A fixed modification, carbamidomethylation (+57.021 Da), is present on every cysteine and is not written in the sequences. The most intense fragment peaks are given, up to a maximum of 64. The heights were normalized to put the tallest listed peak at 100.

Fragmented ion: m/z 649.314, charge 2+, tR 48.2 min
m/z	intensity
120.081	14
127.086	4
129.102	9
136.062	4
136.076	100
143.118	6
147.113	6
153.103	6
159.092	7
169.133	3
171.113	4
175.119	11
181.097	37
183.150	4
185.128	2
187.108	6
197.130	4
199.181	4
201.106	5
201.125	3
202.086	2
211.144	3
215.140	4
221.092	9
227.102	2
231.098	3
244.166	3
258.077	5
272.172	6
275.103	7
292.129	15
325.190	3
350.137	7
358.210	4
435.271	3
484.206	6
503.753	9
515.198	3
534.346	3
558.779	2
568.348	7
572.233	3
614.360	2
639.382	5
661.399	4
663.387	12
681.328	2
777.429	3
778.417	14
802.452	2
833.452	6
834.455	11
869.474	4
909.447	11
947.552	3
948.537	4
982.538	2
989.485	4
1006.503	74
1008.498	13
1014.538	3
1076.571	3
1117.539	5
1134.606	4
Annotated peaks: 175.12 = y1, 435.27 = y3, 534.35 = y4, 663.39 = y5, 778.42 = y6, 909.45 = y7, 1006.50 = y8, 503.75 = y8++, 292.13 = b2, 989.49 = y8-NH3, 1117.54 = y9-NH3, 558.78 = y9-H2O++, 275.10 = b2-NH3, 120.08 = immonium F, 136.08 = immonium Y
Top hit: YQPMDEVLFR
Confidence in the match: 0.99
Intensity explained: 53%; Bond coverage: 7 of 9; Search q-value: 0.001; Neutral mass: 1296.613 Da

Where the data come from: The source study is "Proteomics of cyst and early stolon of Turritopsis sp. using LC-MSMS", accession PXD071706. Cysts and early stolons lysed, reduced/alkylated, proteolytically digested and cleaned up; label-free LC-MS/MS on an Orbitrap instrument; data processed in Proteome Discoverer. Sample conditions: organism: Turritopsis sp; material: early stolon; treatment: mechanical injury. The sample was digested using trypsin. Mass spectrometer: LTQ Orbitrap. Fragmentation method: HCD.